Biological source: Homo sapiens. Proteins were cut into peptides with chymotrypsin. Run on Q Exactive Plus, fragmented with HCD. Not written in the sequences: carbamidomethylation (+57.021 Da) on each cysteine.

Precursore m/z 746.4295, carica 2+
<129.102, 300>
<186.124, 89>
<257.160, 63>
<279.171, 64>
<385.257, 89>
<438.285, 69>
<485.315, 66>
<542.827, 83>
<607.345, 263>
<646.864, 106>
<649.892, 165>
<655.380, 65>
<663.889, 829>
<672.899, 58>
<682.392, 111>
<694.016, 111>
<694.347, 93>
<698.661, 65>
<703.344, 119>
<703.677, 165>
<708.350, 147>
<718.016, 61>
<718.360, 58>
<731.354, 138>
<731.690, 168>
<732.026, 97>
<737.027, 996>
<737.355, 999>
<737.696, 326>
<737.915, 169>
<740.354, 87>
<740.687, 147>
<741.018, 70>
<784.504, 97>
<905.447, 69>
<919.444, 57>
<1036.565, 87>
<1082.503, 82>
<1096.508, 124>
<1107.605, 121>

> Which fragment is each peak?
- y2, 279.171
- y6, 708.350
- y9, 1036.565
- y10, 1107.605
- y12++, 646.864
- y13++, 682.392
- b3, 257.160
- b4, 385.257
- b8, 784.504
- b10++, 485.315
- b11++, 542.827
- b12++, 607.345
- b13++, 663.889
- b5-H2O, 438.285
- b13-NH3++, 655.380
- prec-NH3++, 737.915

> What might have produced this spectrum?
KAGKATKVGKDELF (prob. 99%)

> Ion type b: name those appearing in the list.
b3, b4, b8, b10, b11, b12 and b13.

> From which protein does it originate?
Fascin (FSCN1, Q16658), residues 241 to 254.